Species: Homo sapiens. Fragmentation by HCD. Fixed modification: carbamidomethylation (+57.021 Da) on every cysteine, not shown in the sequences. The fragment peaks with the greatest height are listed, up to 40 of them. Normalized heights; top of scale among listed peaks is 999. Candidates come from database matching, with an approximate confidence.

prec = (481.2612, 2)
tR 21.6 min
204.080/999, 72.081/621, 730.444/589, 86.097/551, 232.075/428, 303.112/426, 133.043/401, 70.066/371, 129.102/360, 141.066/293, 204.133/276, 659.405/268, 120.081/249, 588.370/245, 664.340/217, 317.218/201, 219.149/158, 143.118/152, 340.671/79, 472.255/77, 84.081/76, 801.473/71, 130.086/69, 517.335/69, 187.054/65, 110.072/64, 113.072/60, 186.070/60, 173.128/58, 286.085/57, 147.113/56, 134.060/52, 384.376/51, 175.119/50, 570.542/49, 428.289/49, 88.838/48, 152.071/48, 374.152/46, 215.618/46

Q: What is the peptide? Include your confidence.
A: CAAAASILGK [almost certain]

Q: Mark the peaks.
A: 147.11 (y1); 204.13 (y2); 317.22 (y3); 517.34 (y5); 588.37 (y6); 659.41 (y7); 730.44 (y8); 801.47 (y9); 232.08 (b2); 303.11 (b3); 374.15 (b4); 129.10 (y1-H2O); 130.09 (y1-NH3); 133.04 (a1); 204.08 (a2); 472.26 (precursor-H2O++); 84.08 (immonium K-NH3); 86.10 (immonium L/I)

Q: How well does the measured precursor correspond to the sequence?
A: With a calculated m/z of 481.2604, the error comes to +1.7 ppm.

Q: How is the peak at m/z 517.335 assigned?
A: You are looking at y5 at m/z 517.335, which corresponds to the last 5 residues (SILGK), charge 1+.